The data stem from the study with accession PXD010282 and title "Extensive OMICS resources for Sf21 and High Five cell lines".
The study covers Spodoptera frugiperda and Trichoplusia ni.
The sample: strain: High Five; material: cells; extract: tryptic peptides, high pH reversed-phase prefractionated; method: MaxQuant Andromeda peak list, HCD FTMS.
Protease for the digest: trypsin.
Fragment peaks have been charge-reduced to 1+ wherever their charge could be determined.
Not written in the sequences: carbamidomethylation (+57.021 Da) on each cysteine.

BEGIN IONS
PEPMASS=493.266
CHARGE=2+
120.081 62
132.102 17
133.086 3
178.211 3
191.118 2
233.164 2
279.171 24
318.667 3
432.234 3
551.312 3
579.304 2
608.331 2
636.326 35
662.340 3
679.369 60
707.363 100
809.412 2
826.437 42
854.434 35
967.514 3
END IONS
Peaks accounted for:
F immonium: 120.081
y1: 132.102
y2: 279.171
b6++: 318.667
b4: 432.234
a5: 551.312
b5: 579.304
a6: 608.331
b6: 636.326
a7: 679.369
b7: 707.363
a8: 826.437
b8: 854.434
Possible sequences:
1) RAFGFGAFL [almost certain]
Molecular formula: C49H68N12O10
Bonds covered: 5 of 8
Measured neutral mass: 984.517 Da
Stretches of unproven order: R1-G4